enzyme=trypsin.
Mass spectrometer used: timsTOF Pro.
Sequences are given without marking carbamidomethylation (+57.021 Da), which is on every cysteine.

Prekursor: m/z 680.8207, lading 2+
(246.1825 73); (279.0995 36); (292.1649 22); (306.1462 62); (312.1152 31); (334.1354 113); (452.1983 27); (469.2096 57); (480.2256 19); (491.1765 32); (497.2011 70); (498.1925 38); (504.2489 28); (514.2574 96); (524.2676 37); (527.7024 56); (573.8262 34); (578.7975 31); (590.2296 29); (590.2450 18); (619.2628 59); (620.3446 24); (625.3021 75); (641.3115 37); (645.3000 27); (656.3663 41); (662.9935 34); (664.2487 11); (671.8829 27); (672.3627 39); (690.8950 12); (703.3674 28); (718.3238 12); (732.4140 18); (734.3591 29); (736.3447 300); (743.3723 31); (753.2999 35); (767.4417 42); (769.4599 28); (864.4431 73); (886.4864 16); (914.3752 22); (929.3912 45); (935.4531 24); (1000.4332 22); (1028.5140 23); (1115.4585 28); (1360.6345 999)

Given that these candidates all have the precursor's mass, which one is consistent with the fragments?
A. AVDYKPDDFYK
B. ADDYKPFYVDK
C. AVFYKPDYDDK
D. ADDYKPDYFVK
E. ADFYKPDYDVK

ADFYKPDYDVK, choice E. Matching b and y ions: 1 for A, 3 for B, 1 for C, 3 for D and 11 for E.

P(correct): 99%
Fragment assignments: 246.1825 y2 | 306.1462 a3 | 334.1354 b3 | 491.1765 internal PDYD | 497.2011 b4 | 514.2574 y8^2+ | 524.2676 y4 | 590.2450 internal PDYDV | 625.3021 b5 | 645.3000 y10^2+ | 718.3238 y6-H2O | 736.3447 y6 | 864.4431 y7 | 1000.4332 b8 | 1115.4585 b9 | 1360.6345 parent